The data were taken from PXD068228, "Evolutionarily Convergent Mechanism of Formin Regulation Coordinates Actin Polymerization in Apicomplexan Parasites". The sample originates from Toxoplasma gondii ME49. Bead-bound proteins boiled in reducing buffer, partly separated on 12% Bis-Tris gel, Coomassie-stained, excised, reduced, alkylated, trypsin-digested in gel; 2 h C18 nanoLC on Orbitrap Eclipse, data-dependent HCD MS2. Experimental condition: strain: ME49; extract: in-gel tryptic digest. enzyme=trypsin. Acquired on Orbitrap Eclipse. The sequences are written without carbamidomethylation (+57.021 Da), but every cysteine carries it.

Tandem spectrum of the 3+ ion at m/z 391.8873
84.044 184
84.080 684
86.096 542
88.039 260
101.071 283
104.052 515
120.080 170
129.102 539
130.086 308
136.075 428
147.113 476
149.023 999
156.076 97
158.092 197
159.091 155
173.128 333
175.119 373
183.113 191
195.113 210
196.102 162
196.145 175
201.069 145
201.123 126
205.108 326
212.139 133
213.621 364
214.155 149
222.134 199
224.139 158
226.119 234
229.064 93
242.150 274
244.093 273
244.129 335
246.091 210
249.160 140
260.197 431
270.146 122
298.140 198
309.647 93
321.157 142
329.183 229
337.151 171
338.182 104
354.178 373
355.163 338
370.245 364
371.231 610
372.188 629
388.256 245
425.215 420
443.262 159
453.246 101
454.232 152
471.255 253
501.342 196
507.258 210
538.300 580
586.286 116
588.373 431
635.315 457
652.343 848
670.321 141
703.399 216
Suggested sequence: KDQVDSLQLK - firm, 99%
PTMs: none
Calculated mass: 1172.6401 Da
Error: -0.0 ppm
Bond coverage: 8 of 9
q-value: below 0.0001
Source protein: Transmembrane protein (TGME49_238100, A0A125YUL0)
Residues: 163-172
Species: Toxoplasma gondii
Measured neutral mass: 1172.640 Da
Residues whose order the peaks leave open: K1-D2
Peak annotations:
imm. K-NH3	84.08
b3	372.19
y3-NH3	371.23
imm. L/I	86.10
y1-H2O	129.10
y1	147.11
y5	588.37
y2	260.20
b3-H2O	354.18
y3-H2O	370.25
b3-NH3	355.16
b2	244.13
y1-NH3	130.09
imm. Q	101.07
imm. D	88.04
b4	471.26
y3	388.26
b2-H2O	226.12
SLQ internal	329.18
y6	703.40
y4	501.34
imm. Q-NH3	84.04
a4	443.26
b4-NH3	454.23
b5	586.29
b4-H2O	453.25